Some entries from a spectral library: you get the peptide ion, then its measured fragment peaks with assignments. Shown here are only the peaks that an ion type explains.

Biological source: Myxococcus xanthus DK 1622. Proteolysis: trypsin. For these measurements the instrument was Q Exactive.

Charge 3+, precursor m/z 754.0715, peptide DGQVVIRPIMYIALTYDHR
  mz 157.134 abund 8 <int(IA-CO)>
  mz 173.056 abund 12 <b2>
  mz 175.119 abund 31 <y1>
  mz 183.150 abund 5 <int(PI-CO)>
  mz 185.129 abund 7 <int(IA)>
  mz 186.088 abund 5 <int(GQ)>
  mz 197.129 abund 6 <int(LT-H2O)>
  mz 211.144 abund 5 <int(PI)>
  mz 215.139 abund 6 <int(LT)>
  mz 228.135 abund 14 <int(QV)>
  mz 283.104 abund 7 <b3-H2O>
  mz 301.114 abund 40 <b3>
  mz 312.178 abund 100 <y2>
  mz 327.203 abund 6 <int(QVV)>
  mz 346.161 abund 3 <y5^2+>
  mz 400.182 abund 17 <b4>
  mz 402.705 abund 5 <y6^2+>
  mz 427.205 abund 6 <y3>
  mz 499.251 abund 5 <b5>
  mz 555.311 abund 5 <b10^2+>
  mz 636.842 abund 6 <b11^2+>
  mz 691.315 abund 38 <y5>
  mz 768.431 abund 10 <b7>
  mz 786.396 abund 7 <y6-H2O>
  mz 804.400 abund 34 <y6>
  mz 875.437 abund 54 <y7>
  mz 881.486 abund 14 <y14^2+>
  mz 931.007 abund 24 <y15^2+>
  mz 978.580 abund 9 <b9>
  mz 980.548 abund 15 <y16^2+>
  mz 988.516 abund 15 <y8>
  mz 1109.615 abund 33 <b10>
  mz 1151.590 abund 9 <y9>
  mz 1272.675 abund 30 <b11>
  mz 1456.794 abund 7 <b13>
Reliability: very high, 99%

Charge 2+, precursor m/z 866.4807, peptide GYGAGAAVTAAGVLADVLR
  mz 136.076 abund 23 <imm(Y)>
  mz 175.119 abund 29 <y1>
  mz 186.087 abund 6 <int(GAG)>
  mz 193.098 abund 9 <a2>
  mz 200.103 abund 9 <int(AGA)>
  mz 221.092 abund 9 <b2>
  mz 257.125 abund 8 <int(GAGA)>
  mz 271.176 abund 4 <y2-NH3>
  mz 278.114 abund 29 <b3>
  mz 288.203 abund 12 <y2>
  mz 321.156 abund 8 <a4>
  mz 349.150 abund 6 <b4>
  mz 387.271 abund 20 <y3>
  mz 449.214 abund 16 <a6>
  mz 459.198 abund 15 <b6-H2O>
  mz 477.211 abund 9 <b6>
  mz 502.297 abund 5 <y4>
  mz 520.247 abund 14 <a7>
  mz 530.236 abund 29 <b7-H2O>
  mz 548.242 abund 12 <b7>
  mz 573.337 abund 7 <y5>
  mz 619.321 abund 6 <a8>
  mz 629.302 abund 16 <b8-H2O>
  mz 647.315 abund 6 <b8>
  mz 686.420 abund 15 <y6>
  mz 785.484 abund 6 <y7>
  mz 842.511 abund 43 <y8>
  mz 913.546 abund 44 <y9>
  mz 984.585 abund 38 <y10>
  mz 1085.631 abund 100 <y11>
  mz 1184.699 abund 44 <y12>
  mz 1255.740 abund 44 <y13>
  mz 1326.773 abund 12 <y14>
  mz 1383.801 abund 19 <y15>
Reliability: high, 90%